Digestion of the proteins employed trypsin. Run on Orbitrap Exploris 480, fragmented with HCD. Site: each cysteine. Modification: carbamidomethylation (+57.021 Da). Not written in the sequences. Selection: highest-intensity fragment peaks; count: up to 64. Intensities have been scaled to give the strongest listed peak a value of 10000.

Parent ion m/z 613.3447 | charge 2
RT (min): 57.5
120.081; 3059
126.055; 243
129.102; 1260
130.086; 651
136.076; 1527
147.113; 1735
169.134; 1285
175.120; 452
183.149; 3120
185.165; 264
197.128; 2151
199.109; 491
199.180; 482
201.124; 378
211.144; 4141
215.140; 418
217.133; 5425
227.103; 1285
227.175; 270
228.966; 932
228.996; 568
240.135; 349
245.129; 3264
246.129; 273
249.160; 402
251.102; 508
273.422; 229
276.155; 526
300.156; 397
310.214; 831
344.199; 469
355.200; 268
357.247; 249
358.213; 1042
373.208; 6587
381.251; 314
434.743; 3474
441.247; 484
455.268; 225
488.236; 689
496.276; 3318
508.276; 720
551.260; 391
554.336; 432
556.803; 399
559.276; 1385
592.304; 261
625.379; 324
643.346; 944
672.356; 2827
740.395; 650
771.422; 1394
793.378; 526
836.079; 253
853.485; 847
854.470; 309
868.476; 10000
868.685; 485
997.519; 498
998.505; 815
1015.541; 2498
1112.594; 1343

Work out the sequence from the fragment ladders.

Neutral mass 1224.675 Da (precursor m/z 613.3447, 2+).

Series: y; read from: C-terminus; start: water plus a proton (19.018):
y1 147.113: +128.095 = K
y2 276.155: +129.042 = E
y3 373.208: +97.053 = P
y4 488.236: +115.028 = D
y5 559.276: +71.040 = A
y6 672.356: +113.080 = L/I
y7 771.422: +99.066 = V
y8 868.476: +97.054 = P
y9 1015.541: +147.065 = F
y10 1112.594: +97.053 = P
Delta mass, final y ion to intact peptide (MH+): 113.09 = L/I

b ladder, read from the N-terminal end, beginning with a proton (1.007):
b2 211.144: +210.137 = a gap, perhaps L/I + P
b3 358.213: +147.069 = F
b4 455.268: +97.055 = P
b5 554.336: +99.068 = V
b? 853.485: +299.149 = a gap, perhaps L/I + W
Last b ion to whole peptide (MH+, less water): 354.19 = residues left unassigned

Answer: the peptide is IPFPVIADPEK, with calculated mass 1224.675 Da. Telling L from I takes more than these masses.

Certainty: 0.99
Peaks accounted for:
- 147.113: y1
- 276.155: y2
- 373.208: y3
- 488.236: y4
- 559.276: y5
- 672.356: y6
- 771.422: y7
- 868.476: y8
- 434.743: y8++
- 1015.541: y9
- 508.276: y9++
- 1112.594: y10
- 556.803: y10++
- 211.144: b2
- 358.213: b3
- 455.268: b4
- 554.336: b5
- 853.485: b8
- 129.102: y1-H2O
- 130.086: y1-NH3
- 355.200: y3-H2O
- 183.149: a2
- 169.134: int. PV-CO
- 197.128: int. PV
- 199.109: int. PE-CO
- 217.133: int. PF-CO
- 227.103: int. PE
- 245.129: int. PF
- 300.156: int. IAD
- 310.214: int. PVI
- 344.199: int. FPV
- 381.251: int. PVIA
- 441.247: int. PFPV
- 496.276: int. PVIAD
- 120.081: imm. F